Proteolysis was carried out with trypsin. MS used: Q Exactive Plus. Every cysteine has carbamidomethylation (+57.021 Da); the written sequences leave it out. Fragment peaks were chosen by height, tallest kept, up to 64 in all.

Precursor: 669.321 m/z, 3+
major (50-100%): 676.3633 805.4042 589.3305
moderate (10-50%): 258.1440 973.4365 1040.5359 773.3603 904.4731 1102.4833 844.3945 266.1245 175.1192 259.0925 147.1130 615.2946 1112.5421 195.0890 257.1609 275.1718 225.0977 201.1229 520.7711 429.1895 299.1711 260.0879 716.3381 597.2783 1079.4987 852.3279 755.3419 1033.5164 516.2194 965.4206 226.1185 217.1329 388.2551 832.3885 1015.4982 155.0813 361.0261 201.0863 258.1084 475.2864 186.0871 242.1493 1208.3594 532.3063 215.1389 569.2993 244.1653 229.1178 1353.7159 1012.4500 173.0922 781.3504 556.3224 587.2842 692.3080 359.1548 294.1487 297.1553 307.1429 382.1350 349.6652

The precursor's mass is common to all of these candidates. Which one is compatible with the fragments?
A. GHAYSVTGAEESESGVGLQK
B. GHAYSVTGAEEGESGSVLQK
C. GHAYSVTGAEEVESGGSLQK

Choice C, GHAYSVTGAEEVESGGSLQK. Per candidate, the matched b and y ions number 16 for A, 16 for B and 20 for C.

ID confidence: confident, 99%
What each peak is: y1 = 147.1130; y2 = 275.1718; y3 = 388.2551; y4 = 475.2864; y5 = 532.3063; y6 = 589.3305; y7 = 676.3633; y8 = 805.4042; y9 = 904.4731; y10 = 1033.5164; b2 = 195.0890; b3 = 266.1245; b4 = 429.1895; b5 = 516.2194; b6 = 615.2946; b7 = 716.3381; b8 = 773.3603; b9 = 844.3945; b10 = 973.4365; b11 = 1102.4833; y2-H2O = 257.1609; y2-NH3 = 258.1440; y10-H2O = 1015.4982; b6-H2O = 597.2783; b7-H2O²⁺ = 349.6652; b8-H2O = 755.3419; internal-AE-CO = 173.0922; internal-AE = 201.0863; internal-VT = 201.1229; internal-EV = 229.1178; internal-LQ = 242.1493; internal-GAE = 258.1084; internal-EE = 259.0925; internal-TGAE = 359.1548